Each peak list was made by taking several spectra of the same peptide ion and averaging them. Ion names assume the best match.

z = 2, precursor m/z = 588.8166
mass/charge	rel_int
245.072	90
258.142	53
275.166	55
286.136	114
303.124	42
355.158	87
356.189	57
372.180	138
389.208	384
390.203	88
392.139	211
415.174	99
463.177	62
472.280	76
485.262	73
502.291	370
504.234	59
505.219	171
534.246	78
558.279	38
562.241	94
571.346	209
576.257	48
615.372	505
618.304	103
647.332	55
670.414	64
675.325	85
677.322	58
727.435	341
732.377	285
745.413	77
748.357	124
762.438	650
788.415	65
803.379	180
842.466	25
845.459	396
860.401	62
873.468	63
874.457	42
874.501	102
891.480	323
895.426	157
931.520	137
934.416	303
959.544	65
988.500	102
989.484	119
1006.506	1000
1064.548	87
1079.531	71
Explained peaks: 275.166 -> y2 +QK; 389.208 -> y3 +N; 502.291 -> y4 +I; 615.372 -> y5 +L; 762.438 -> y6 +F; 891.480 -> y7 +E; 1006.506 -> y8 +D; 286.136 -> b3 +AVD; 415.174 -> b4 +E; 562.241 -> b5 +F; 675.325 -> b6 +L; 372.180 -> y3-NH3; 485.262 -> y4-NH3; 745.413 -> y6-NH3; 873.468 -> y7-H2O; 874.457 -> y7-NH3; 988.500 -> y8-H2O; 989.484 -> y8-NH3; 258.142 -> a3; 534.246 -> a5; 647.332 -> a6; 245.072 -> int(DE); 356.189 -> int(INQ); 390.203 -> int(EFL); 392.139 -> int(DEF); 505.219 -> int(DEFL)
Peptide call: AVDEFLINQK
P(correct): 0.99
Elemental formula: C53H85N13O17; Intensity explained: 61%

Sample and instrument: The sample material stems from Zea mays. Which fragmentation method? CID.